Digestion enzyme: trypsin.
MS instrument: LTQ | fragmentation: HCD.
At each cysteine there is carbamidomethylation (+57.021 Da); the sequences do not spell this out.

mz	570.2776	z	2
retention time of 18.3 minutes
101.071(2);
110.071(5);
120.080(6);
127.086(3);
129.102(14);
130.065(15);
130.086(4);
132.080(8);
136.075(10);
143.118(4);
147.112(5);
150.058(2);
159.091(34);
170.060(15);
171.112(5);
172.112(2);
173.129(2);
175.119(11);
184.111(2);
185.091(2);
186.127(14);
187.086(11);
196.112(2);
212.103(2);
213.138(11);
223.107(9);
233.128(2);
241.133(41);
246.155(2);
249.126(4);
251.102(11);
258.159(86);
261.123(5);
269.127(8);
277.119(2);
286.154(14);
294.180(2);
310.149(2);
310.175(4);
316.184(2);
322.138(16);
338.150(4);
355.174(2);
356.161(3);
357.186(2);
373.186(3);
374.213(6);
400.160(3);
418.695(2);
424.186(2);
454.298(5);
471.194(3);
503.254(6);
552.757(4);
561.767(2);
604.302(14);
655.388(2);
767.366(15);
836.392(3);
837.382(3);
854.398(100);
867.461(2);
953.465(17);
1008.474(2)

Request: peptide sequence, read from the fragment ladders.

Precursor m/z 570.2776, charge 2+, neutral mass 1138.541 Da.

y ions: C-terminus first, starting mass water plus a proton (19.018):
y1 175.119: +156.101 = R
y2 246.155: +71.036 = A
y3 374.213: +128.058 = Q
y4 503.254: +129.041 = E
y5 604.302: +101.048 = T
y6 767.366: +163.064 = Y
y7 854.398: +87.032 = S
y8 953.465: +99.067 = V
MH+ - last y ion: 186.08 = W

The b-ion series, read from the N-terminus, with a start of 1.007 (one proton):
b2 286.154: +285.147 = a gap that may be E + R, or V + W (this step gives no order)
b3 373.186: +87.032 = S

With a calculated mass of 1138.541 Da, WVSYTEQAR is the matched peptide.

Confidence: 99%
Peak identities: 101.071 (imm Q); 136.075 (imm Y); 159.091 (imm W); 175.119 (y1); 223.107 (internal SY-CO); 246.155 (y2); 251.102 (internal SY); 258.159 (a2); 286.154 (b2); 355.174 (b3-H2O); 357.186 (y3-NH3); 373.186 (b3); 374.213 (y3); 418.695 (y7-H2O²⁺); 503.254 (y4); 561.767 (parent-NH3²⁺); 604.302 (y5); 767.366 (y6); 836.392 (y7-H2O); 854.398 (y7); 953.465 (y8)